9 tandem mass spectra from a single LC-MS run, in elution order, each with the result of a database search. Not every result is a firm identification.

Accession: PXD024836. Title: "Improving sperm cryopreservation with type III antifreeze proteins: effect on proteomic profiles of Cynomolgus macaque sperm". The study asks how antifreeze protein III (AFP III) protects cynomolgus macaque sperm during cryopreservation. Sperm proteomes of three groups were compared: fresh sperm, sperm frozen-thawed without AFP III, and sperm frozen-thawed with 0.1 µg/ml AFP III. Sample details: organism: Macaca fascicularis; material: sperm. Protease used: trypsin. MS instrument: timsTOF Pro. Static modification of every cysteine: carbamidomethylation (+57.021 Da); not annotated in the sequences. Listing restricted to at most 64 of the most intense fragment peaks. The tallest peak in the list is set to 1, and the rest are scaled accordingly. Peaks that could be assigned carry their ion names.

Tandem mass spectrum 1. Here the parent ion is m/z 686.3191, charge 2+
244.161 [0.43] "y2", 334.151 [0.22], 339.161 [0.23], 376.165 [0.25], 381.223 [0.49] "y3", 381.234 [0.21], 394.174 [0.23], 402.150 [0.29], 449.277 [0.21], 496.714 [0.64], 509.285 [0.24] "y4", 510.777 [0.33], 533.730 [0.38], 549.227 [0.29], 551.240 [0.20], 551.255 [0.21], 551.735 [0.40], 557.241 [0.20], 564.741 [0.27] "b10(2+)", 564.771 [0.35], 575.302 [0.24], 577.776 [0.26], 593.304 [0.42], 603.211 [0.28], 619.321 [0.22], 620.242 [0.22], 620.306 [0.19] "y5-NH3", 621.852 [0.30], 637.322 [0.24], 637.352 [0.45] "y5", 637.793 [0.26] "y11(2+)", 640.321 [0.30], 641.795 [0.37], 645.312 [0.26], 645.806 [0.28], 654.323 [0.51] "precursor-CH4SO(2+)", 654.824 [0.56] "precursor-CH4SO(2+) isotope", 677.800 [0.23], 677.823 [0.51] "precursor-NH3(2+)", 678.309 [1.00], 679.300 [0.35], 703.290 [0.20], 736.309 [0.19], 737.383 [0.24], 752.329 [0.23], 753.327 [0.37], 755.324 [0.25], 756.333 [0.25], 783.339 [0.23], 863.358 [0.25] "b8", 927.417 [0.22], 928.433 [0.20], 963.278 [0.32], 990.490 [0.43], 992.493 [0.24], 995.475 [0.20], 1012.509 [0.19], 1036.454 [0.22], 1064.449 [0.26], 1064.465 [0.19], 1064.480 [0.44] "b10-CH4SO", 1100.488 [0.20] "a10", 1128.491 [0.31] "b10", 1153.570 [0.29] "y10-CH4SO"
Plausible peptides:
  PGYGM[Oxidation]NVQQHPK | uncertain, 50%
Precursor neutral mass: 1370.624 Da

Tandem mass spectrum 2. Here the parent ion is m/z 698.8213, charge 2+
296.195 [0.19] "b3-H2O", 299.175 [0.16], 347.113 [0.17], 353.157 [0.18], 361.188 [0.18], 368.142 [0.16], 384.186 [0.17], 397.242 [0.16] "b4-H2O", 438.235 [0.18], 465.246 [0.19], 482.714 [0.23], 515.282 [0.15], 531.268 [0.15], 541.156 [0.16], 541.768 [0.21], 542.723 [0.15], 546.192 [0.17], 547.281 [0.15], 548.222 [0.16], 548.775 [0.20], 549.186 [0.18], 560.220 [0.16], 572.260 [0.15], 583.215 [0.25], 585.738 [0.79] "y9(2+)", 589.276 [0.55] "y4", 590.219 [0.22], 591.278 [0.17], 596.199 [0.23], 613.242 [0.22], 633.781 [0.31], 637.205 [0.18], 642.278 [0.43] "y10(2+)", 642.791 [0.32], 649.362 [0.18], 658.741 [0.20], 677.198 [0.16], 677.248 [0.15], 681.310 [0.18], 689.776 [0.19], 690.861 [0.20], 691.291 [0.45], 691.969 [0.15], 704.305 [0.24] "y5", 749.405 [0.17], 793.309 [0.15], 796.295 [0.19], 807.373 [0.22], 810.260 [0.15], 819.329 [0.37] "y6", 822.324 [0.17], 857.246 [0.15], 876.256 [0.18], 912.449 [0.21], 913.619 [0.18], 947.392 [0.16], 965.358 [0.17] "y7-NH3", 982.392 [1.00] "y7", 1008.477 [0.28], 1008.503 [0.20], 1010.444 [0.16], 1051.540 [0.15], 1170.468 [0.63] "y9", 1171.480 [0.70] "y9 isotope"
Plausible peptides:
  LISTYDDHYNR | secure, 99%
Precursor neutral mass: 1395.628 Da
Order taken from the database: S3-T4, H8-R11

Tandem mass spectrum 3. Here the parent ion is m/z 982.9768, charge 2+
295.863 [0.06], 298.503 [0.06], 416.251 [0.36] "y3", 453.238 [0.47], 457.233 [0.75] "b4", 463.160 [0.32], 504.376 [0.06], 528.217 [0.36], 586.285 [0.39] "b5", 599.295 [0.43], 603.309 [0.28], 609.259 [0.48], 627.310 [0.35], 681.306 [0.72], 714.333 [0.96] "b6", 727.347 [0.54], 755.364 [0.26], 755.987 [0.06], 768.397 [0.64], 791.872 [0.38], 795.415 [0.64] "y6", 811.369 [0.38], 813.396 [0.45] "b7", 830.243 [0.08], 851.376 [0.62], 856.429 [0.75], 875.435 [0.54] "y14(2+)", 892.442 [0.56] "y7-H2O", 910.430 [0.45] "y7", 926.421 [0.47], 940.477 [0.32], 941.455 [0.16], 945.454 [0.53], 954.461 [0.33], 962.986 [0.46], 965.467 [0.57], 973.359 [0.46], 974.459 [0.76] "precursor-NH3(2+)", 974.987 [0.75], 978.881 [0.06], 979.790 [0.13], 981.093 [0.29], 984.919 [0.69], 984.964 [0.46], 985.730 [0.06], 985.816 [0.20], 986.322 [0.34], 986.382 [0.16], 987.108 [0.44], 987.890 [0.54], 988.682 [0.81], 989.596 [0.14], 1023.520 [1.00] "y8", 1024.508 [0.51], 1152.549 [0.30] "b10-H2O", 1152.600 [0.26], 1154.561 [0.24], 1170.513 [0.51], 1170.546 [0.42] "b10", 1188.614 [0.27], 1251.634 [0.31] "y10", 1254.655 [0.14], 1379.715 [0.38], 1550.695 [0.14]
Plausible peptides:
  SQLQEQVELDQNHLQR | favoured, 80%
Precursor neutral mass: 1963.939 Da

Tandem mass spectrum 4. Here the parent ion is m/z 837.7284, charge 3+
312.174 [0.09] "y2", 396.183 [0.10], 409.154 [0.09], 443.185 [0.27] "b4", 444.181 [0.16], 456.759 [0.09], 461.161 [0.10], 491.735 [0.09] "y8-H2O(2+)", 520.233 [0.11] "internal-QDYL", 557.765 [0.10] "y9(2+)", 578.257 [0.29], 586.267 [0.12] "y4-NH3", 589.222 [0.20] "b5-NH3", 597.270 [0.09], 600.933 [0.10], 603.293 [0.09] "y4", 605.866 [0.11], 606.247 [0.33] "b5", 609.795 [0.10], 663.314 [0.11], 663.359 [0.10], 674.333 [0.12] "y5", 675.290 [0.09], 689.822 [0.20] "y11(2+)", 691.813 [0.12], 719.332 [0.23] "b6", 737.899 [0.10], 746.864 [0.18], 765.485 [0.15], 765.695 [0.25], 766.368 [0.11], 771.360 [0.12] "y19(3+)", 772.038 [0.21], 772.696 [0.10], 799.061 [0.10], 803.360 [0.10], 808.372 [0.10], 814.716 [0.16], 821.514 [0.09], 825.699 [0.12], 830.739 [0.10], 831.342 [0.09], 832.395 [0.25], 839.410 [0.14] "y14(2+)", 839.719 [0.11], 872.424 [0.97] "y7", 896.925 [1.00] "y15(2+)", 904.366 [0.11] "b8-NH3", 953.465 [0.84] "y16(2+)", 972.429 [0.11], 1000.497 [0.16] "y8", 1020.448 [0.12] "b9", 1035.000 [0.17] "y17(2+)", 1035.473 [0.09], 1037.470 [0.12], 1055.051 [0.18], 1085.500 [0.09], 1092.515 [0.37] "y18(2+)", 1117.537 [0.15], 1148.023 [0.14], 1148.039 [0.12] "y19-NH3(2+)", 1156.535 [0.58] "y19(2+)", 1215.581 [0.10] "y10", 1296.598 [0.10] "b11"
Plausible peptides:
  AQQDYLN[Deamidated]SVIYTNQPTAQYHR | secure, 99%
Precursor neutral mass: 2510.163 Da
Order taken from the database: A1-Q2, S8-V9, P15-T16, Q18-Y19, H20-R21

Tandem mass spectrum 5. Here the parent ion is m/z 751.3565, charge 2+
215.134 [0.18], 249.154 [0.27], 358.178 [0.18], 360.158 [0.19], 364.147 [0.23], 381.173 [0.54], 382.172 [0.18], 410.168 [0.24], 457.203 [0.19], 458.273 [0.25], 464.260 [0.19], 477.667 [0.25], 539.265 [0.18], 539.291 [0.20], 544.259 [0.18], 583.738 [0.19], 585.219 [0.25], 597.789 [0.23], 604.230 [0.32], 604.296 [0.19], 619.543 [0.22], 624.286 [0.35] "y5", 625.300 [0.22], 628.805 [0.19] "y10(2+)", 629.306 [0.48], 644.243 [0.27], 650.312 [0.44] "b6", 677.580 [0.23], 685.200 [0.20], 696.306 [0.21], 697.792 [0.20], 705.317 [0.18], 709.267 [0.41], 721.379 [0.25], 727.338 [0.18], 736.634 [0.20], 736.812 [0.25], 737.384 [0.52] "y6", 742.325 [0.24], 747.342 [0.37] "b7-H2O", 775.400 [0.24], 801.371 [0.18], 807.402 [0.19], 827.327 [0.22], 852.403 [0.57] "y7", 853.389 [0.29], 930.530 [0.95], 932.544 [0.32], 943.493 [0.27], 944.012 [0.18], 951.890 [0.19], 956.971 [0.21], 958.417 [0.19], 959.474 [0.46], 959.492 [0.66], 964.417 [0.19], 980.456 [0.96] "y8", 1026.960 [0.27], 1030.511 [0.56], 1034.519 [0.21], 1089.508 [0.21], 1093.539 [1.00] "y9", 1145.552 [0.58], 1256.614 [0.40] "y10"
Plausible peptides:
  SSAYLQDIENAYK | probable, 85%
Precursor neutral mass: 1500.698 Da
Order taken from the database: S1-A3, E9-K13

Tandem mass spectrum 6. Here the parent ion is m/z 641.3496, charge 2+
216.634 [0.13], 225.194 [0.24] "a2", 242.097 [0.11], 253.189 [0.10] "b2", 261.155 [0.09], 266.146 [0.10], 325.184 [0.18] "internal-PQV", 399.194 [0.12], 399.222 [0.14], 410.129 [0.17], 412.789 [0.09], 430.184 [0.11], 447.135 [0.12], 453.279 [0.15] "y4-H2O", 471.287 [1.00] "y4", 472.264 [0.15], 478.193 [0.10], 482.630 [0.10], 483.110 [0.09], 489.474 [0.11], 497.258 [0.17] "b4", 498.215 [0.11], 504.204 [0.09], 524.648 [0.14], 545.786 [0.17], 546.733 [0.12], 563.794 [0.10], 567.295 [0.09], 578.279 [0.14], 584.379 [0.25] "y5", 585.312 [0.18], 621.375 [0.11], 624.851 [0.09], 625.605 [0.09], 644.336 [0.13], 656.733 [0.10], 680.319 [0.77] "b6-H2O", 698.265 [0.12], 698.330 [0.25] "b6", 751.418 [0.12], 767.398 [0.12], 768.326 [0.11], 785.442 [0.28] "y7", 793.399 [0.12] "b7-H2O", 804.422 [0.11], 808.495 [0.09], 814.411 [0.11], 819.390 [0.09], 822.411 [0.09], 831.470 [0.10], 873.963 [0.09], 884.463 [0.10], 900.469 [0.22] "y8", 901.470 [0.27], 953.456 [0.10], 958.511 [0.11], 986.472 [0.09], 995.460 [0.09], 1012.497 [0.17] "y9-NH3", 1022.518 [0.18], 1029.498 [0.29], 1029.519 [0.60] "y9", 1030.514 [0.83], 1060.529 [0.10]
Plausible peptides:
  [Delta:H(2)C(2)]-ILEDNSIPQVK | probable, 90%
Precursor neutral mass: 1280.685 Da
Order taken from the database: I1-L2, N5-S6, P8-K11

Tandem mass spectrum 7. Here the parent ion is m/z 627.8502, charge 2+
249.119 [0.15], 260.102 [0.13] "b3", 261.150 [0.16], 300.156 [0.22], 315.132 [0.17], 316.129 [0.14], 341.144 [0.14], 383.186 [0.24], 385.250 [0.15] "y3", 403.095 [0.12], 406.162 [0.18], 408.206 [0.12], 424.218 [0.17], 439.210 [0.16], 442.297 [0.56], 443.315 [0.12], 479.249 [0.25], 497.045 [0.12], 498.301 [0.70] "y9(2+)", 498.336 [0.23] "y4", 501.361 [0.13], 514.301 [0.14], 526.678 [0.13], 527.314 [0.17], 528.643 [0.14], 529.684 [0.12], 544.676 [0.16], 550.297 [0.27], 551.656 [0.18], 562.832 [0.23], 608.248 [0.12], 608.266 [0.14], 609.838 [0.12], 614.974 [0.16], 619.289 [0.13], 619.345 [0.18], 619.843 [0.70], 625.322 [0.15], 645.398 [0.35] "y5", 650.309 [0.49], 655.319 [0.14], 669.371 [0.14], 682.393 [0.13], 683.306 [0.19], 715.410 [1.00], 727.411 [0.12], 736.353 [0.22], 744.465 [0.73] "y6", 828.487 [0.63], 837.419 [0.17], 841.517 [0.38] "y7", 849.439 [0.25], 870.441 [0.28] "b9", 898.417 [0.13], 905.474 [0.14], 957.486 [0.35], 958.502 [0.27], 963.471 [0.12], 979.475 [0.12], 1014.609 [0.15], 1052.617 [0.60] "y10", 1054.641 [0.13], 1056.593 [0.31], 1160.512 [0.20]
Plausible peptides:
  MAGAT[Dehydrated]PVFIPLR | probable, 85%
Precursor neutral mass: 1253.686 Da
Order taken from the database: M1-A2, A4-T5, P10-R12

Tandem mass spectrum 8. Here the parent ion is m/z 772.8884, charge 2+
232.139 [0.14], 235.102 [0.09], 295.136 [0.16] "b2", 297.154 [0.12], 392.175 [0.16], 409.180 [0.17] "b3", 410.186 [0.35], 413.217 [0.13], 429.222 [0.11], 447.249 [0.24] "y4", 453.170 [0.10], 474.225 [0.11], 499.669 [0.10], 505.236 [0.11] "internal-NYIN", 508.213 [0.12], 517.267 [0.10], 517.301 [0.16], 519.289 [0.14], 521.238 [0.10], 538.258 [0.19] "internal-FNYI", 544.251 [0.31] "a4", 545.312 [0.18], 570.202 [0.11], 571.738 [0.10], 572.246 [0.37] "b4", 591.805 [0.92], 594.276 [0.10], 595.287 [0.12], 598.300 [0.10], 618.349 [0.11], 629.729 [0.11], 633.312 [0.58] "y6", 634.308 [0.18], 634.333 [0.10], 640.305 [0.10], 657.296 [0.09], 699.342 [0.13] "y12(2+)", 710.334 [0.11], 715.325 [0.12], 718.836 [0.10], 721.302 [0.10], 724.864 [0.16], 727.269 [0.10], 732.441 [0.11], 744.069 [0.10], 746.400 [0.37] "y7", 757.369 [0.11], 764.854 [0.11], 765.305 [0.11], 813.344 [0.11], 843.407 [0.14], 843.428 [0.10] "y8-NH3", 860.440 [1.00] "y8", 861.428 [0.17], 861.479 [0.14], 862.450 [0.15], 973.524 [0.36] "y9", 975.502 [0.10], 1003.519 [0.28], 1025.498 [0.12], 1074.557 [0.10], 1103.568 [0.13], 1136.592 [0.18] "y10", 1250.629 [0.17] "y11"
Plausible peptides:
  FFNYINLN[Deamidated]AVSNK | favoured, 80%
  FFNYINLNAVSN[Deamidated]K | outside chance, 15%
Precursor neutral mass: 1543.762 Da

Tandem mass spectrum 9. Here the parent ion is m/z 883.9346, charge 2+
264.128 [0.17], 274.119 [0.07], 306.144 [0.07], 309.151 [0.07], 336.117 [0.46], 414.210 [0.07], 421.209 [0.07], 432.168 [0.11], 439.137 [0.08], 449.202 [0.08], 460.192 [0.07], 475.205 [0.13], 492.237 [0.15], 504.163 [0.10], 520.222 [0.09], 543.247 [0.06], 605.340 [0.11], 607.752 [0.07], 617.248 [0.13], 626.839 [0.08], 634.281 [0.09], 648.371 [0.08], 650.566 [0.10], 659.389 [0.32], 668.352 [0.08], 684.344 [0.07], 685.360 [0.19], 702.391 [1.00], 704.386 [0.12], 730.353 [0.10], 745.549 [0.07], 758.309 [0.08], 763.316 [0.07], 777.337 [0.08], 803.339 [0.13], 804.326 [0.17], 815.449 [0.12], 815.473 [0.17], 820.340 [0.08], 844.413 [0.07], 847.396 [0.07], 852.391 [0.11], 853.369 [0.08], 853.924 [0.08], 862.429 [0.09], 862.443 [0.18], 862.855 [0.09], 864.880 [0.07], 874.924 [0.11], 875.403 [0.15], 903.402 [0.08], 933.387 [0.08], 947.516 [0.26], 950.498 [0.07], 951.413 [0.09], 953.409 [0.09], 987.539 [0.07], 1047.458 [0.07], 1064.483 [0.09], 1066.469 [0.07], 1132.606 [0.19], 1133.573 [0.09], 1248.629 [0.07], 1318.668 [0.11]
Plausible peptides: no confident match
Precursor neutral mass: 1765.855 Da